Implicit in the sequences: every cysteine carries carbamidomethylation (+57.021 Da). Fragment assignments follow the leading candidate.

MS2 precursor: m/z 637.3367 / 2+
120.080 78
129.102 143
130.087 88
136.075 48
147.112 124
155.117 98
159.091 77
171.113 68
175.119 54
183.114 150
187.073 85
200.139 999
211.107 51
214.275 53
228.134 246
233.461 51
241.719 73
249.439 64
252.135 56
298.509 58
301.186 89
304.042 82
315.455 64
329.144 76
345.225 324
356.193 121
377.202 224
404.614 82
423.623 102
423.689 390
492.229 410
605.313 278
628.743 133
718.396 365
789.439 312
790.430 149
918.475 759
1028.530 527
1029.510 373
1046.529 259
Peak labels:
m/z 129.10: y1-H2O
m/z 130.09: y1-NH3
m/z 147.11: y1
m/z 200.14: a2
m/z 211.11: b2-NH3
m/z 228.13: b2
m/z 329.14: int(QEA)
m/z 356.19: b3
m/z 377.20: y3
m/z 492.23: y4
m/z 605.31: y5
m/z 718.40: y6
m/z 789.44: y7
m/z 918.48: y8
m/z 1028.53: y9-H2O
m/z 1029.51: y9-NH3
m/z 1046.53: y9
Shortlist:
* NLQEALIDTEK (confidence 0.99)
Formula: C54H92N14O21 | Calculated mass: 1272.6561 Da | Mass error: +2.1 ppm | Intensity explained: 69% | Protein match: Centrosomal protein of 85 kDa-like (CEP85L, Q5SZL2) | Protein positions: 540-550

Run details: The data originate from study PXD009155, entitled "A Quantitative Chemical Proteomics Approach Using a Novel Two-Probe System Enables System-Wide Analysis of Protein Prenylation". Organisms in this study: Homo sapiens and Mus musculus. Enzyme: trypsin. The instrument was Q Exactive.